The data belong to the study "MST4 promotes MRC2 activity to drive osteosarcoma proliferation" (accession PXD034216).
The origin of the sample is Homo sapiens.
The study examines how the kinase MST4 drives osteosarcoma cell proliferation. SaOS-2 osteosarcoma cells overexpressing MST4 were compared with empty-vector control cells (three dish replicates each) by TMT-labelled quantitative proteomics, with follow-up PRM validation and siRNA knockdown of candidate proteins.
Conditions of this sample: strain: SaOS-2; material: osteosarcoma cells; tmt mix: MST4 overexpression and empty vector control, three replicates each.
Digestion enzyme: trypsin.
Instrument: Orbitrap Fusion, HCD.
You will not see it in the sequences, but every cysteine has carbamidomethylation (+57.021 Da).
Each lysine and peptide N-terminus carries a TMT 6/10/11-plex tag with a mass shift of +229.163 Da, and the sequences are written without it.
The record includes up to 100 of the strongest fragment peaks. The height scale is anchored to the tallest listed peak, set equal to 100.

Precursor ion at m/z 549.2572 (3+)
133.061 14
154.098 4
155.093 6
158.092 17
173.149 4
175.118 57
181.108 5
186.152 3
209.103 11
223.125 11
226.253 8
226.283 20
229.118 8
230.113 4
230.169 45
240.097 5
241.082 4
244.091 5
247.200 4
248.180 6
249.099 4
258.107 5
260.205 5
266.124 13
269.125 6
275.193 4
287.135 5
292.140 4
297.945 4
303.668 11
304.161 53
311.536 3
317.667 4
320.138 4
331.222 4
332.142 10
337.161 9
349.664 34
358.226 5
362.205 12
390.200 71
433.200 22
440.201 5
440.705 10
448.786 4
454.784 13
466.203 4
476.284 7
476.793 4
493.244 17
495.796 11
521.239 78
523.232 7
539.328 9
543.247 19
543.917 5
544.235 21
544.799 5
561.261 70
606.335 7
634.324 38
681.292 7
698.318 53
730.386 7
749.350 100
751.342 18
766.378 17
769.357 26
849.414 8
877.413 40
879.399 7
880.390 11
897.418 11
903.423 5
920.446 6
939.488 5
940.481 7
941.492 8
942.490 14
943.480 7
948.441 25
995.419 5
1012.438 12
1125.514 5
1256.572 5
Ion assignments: y1 +R 175.12 | y2 +E 304.16 | y3 +E 433.20 | y4 +Q 561.26 | y5 +H 698.32 | y5²⁺ 349.66 | y6 +A 769.36 | y7 +Q 897.42 | y8 +D 1012.44 | y9 +I 1125.51 | y10 +M 1256.57 | b1 +C 390.20 | b2 +M 521.24 | b3 +I 634.32 | b4 +D 749.35 | b5 +Q 877.41 | b6 +A 948.44 | b7²⁺ +H 543.25 | y1-NH3 158.09 | y2-NH3 287.14 | y4-NH3 544.24 | y5-NH3 681.29 | y6-H2O 751.34 | y7-H2O 879.40 | y7-NH3 880.39 | y7-H2O²⁺ 440.20 | y7-NH3²⁺ 440.71 | y8-NH3 995.42 | a1 362.21 | a2 493.24 | a3 606.34 | a5 849.41 | a6 920.45 | AH-CO internal 181.11 | AH internal 209.10 | ID internal 229.12 | QE-CO internal 230.11 | QE-H2O internal 240.10 | DQ internal 244.09 | QE internal 258.11 | HQ internal 266.12 | QAH internal 337.16 | AHQE internal 466.20 | cleaved tag 230.17
Hits:
1. CMIDQAHQEER, high, 99%
Mass error: -3.2 ppm; Matched intensity: 78%; Bond coverage: 10 of 10; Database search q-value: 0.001; Order not fixed by the main ion series: none